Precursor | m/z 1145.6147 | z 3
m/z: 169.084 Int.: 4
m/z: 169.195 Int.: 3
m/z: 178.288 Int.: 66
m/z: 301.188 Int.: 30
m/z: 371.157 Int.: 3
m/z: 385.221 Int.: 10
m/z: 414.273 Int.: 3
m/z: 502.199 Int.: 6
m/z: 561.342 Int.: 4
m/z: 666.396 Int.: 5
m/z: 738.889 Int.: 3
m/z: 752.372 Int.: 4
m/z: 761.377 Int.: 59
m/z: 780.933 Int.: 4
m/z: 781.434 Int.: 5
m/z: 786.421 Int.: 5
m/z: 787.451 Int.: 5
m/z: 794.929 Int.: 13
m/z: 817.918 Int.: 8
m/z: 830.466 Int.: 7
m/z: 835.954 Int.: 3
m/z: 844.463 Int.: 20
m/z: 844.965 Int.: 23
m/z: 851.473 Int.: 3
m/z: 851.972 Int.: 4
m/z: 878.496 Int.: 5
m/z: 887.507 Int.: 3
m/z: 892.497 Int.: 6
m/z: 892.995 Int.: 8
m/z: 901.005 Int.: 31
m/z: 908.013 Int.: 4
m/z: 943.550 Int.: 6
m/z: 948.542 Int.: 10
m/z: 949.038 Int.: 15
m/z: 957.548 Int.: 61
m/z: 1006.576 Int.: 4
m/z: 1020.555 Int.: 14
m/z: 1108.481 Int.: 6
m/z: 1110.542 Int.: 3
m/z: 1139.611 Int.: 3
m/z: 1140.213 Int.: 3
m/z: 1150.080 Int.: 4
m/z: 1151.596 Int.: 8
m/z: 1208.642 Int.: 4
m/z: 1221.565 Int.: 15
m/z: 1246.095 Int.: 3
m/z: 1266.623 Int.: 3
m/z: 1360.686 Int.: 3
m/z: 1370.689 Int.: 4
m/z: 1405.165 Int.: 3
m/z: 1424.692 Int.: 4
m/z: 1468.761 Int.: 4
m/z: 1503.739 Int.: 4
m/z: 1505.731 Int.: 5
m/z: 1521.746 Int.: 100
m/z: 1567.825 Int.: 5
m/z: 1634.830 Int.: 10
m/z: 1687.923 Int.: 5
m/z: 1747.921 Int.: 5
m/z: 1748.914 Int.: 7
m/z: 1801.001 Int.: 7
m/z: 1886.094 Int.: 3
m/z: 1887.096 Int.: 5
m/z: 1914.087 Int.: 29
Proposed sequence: DLRPALKIVD(-h2o)AQGNDVLIPGTDMPAQYFLPGK
ID confidence: 0.20
Runners-up: DLRPALKIVDAQGND(-h2o)VLIPGTDMPAQYFLPGK (prob. 0.20)
Precursor neutral mass: 3433.822 Da
Marked peaks (first sequence): y3 = 301.188; internal PGTD = 371.157; b3 = 385.221; y4 = 414.273; internal PGTDM = 502.199; y5 = 561.342; b6 = 666.396; y14-H2O^2+ = 752.372; y14^2+ = 761.377; b15-NH3^2+ = 786.421; b15^2+ = 794.929; y15^2+ = 817.918; b16-NH3^2+ = 835.954; b16^2+ = 844.463; b16^2+ isotope = 844.965; b17-NH3^2+ = 892.497; b17-NH3^2+ isotope = 892.995; b17^2+ = 901.005; b18-H2O^2+ = 948.542; b18-NH3^2+ = 949.038; b18^2+ = 957.548; y9 = 1020.555; precursor-H2O^3+ = 1139.611; y10 = 1151.596; y11 = 1266.623; y13 = 1424.692; y28-NH3^2+ = 1468.761; y14-H2O = 1503.739; y14 = 1521.746; b29^2+ = 1567.825; y15 = 1634.830; b16 = 1687.923; y16 = 1747.921; y16 isotope = 1748.914; b17 = 1801.001; a18 = 1886.094; a18 isotope = 1887.096; b18 = 1914.087

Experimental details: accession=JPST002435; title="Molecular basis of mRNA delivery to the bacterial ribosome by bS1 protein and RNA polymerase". The sample originates from Escherichia coli. Sample conditions: fraction: peptide SEC fraction 6. Peptides were generated by digestion with trypsin. Spectra from Orbitrap Fusion Lumos, fragmentation method HCD.